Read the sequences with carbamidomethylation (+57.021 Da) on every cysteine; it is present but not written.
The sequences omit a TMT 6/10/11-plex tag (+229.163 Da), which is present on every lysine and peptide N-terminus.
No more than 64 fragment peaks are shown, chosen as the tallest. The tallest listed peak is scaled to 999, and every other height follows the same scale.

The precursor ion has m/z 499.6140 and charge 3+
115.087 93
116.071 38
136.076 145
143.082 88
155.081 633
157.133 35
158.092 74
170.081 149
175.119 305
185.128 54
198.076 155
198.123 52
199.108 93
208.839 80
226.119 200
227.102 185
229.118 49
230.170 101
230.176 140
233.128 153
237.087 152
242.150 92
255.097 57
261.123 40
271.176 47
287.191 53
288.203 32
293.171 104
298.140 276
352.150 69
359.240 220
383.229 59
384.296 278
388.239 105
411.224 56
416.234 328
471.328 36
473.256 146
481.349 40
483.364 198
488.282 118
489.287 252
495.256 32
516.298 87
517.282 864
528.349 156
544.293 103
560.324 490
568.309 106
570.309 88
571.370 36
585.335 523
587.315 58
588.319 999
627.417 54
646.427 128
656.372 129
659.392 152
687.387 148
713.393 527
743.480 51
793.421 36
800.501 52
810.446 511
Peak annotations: 175.119 -> y1, 288.203 -> y2, 359.240 -> y3, 488.282 -> y4, 585.335 -> y5, 293.171 -> y5++, 656.372 -> y6, 713.393 -> y7, 810.446 -> y8, 287.191 -> b1, 416.234 -> b2, 517.282 -> b3, 588.319 -> b4, 687.387 -> b5, 158.092 -> y1-NH3, 271.176 -> y2-NH3, 568.309 -> y5-NH3, 793.421 -> y8-NH3, 570.309 -> b4-H2O, 388.239 -> a2, 489.287 -> a3, 560.324 -> a4, 659.392 -> a5, 155.081 -> int(PG), 157.133 -> int(AL-CO), 185.128 -> int(AL), 199.108 -> int(PE-CO), 226.119 -> int(PGA), 227.102 -> int(PE), 298.140 -> int(APE), 411.224 -> int(PEAL), 230.170 -> whole tag
Possible peptides:
#1 GETAVPGAPEALR	0.99
Formula: C62[13C]4H110N17[15N]O21
Theoretical neutral mass: 1495.8197 Da
Error: +0.3 ppm
Explained intensity: 72%
Bond coverage: 12 of 12
Organism: Homo sapiens
Measured neutral mass: 1495.820 Da
Order not shown by the fragments: none

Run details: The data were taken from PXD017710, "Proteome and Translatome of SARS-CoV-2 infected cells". Sample species: Homo sapiens. Conditions of this sample: run type: fraction series; material: cells; fraction: 2. Proteolysis: trypsin. Instrument used: Q Exactive HF. Fragmentation used: HCD.